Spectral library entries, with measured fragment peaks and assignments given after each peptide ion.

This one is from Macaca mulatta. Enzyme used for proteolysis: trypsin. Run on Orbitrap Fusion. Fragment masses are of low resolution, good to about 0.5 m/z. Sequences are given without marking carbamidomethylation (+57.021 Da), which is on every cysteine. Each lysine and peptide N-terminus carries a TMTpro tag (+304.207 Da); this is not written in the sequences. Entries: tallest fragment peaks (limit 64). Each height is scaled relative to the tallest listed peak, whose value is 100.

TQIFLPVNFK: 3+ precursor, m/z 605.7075
276.08	5	?
397.74	14	?
398.20	12	?
437.33	6	?
446.21	21	?
446.86	7	?
451.38	52	y1
452.28	10	y1 isotope
454.26	24	b5++
454.78	100	?
455.28	39	?
455.70	5	?
462.27	10	?
471.22	5	?
474.18	4	?
502.79	9	b6++
503.32	5	?
507.31	6	?
511.38	9	y6++
511.94	4	?
526.27	10	?
526.82	5	?
535.22	10	?
535.82	10	?
536.26	6	?
552.41	19	b7++
572.37	6	?
578.36	5	?
587.17	4	?
588.03	10	?
593.55	5	?
594.91	4	?
596.46	9	?
598.43	49	y2
599.44	10	y2 isotope
599.82	8	?
600.36	5	?
609.44	4	b8++
645.56	4	?
647.43	10	b3
660.56	9	?
682.36	18	?
682.93	52	b9++
683.41	25	?
683.83	7	?
691.93	8	?
702.12	7	?
712.42	23	y3
713.46	5	y3 isotope
745.49	12	?
746.46	9	?
747.42	6	?
785.41	5	?
794.50	20	b4
795.45	9	b4 isotope
801.54	5	?
891.67	5	?
892.45	5	?
907.57	75	b5
908.10	6	?
908.62	63	?
909.48	13	?
942.34	4	?
1069.49	8	?
Confidence: very strong